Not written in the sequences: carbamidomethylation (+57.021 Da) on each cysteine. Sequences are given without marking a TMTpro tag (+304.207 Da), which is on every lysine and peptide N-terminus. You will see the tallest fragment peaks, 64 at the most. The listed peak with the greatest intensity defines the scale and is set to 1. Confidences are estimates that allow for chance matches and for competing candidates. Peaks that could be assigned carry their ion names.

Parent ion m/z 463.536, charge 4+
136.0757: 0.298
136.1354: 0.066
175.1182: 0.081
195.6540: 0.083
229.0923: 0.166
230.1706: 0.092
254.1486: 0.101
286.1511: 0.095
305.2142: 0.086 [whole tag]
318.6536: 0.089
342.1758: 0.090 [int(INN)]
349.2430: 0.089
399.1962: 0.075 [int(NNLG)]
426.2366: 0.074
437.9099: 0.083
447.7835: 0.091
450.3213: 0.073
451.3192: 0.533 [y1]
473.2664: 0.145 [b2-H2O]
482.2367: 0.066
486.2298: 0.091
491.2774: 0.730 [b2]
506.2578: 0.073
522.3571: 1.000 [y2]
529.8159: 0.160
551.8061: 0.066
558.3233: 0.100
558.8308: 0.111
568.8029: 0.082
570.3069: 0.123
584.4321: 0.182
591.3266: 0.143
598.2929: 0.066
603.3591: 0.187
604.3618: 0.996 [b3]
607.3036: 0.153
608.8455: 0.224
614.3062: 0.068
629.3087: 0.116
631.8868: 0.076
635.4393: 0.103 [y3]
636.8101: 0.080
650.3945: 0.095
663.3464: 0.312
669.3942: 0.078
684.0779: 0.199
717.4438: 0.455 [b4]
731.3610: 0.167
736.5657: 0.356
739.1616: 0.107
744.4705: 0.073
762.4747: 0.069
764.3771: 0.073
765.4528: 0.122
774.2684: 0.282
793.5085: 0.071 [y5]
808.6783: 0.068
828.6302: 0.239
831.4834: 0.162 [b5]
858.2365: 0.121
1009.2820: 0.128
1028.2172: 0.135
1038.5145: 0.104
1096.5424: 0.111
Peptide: ADLINNLGTIAK
Chance of being right: 99%
Mods: only the fixed ones
Molecular formula: C70[13C]14H145N17[15N]4O24
Calculated monoisotopic mass: 1850.1122 Da
Matched intensity: 41%
Bonds covered: 8 of 11
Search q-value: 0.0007
Measured neutral mass: 1850.115 Da
Order not shown by the fragments: A1-D2, N6-L7, G8-T9

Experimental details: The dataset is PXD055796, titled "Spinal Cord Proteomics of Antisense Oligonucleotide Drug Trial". Taxon: Homo sapiens. Experimental condition: run type: fraction series; material: spinal cord tissue; extract: high-pH reversed-phase peptide fraction; fraction: 23. The sample was digested using trypsin. Setup: Orbitrap Astral, HCD.